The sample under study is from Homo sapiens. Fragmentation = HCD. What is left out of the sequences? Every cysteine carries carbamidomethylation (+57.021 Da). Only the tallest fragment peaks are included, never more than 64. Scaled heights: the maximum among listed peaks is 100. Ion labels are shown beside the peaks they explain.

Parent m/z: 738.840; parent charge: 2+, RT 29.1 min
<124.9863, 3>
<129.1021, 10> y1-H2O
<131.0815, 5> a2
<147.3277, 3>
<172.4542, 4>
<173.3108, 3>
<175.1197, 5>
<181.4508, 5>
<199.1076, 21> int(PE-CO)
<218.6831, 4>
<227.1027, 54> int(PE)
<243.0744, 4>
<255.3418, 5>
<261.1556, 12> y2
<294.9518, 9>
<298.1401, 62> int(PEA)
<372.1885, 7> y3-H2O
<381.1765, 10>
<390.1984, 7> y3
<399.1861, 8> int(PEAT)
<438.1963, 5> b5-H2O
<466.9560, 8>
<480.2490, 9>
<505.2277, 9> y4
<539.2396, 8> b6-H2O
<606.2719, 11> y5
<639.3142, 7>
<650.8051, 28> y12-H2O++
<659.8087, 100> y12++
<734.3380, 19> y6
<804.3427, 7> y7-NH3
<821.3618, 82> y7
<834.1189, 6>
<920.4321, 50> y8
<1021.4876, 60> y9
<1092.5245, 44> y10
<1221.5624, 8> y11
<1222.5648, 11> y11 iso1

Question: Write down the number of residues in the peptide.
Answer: Length: 14 residues.

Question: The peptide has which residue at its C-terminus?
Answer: Lysine (K)

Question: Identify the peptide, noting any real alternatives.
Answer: ASPEATVSQTDENK
Certainty: 90%

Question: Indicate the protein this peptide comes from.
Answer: WASH complex subunit 2A (WASHC2A, Q641Q2), residues 497 to 510 (not unique: other genes encoding it, 1).